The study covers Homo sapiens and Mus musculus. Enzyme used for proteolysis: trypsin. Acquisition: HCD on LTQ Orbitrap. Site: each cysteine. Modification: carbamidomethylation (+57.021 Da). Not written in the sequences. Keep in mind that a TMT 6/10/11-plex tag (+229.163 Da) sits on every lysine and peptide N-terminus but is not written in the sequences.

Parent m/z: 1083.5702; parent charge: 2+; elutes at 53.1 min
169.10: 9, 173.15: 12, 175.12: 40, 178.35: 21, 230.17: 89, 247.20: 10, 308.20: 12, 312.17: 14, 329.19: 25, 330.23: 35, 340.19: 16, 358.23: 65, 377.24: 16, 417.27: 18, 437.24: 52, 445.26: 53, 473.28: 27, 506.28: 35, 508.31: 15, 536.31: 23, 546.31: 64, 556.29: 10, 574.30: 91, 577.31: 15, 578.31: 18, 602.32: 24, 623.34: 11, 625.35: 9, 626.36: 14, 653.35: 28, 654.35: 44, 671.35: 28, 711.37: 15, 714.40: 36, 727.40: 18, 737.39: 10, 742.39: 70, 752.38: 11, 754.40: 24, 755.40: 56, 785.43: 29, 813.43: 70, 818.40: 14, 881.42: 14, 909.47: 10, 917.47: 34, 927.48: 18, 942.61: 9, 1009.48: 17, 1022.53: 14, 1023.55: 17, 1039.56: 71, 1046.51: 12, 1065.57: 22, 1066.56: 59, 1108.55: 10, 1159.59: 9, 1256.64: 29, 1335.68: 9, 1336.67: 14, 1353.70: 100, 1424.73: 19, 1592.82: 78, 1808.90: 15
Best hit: QSEPAAPPLEVSEEQVAR (0.90)
Molecular formula: C90[13C]4H153N24[15N]O33 | Theoretical neutral mass: 2165.1167 Da | Share of listed intensity explained: 66% | From protein: Ubiquitin-associated domain-containing protein 2 (UBAC2, Q8NBM4) | Protein positions: 295-312 | Order taken from the database: S12-E13, Q15-A17
What each peak is:
175.12 → y1
473.28 → y4
602.32 → y5
818.40 → y7
917.47 → y8
1046.51 → y9
1159.59 → y10
1256.64 → y11
1353.70 → y12
1424.73 → y13
1592.82 → y15
1808.90 → y17
358.23 → b1
445.26 → b2
574.30 → b3
671.35 → b4
742.39 → b5
813.43 → b6
1335.68 → y12-18
1336.67 → y12-17
556.29 → b3-18
653.35 → b4-18
330.23 → a1
417.27 → a2
546.31 → a3
714.40 → a5
785.43 → a6
169.10 → int. PA
308.20 → int. PPL
340.19 → int. PLE
437.24 → int. PPLE
536.31 → int. PPLEV
623.34 → int. PPLEVS
230.17 → whole tag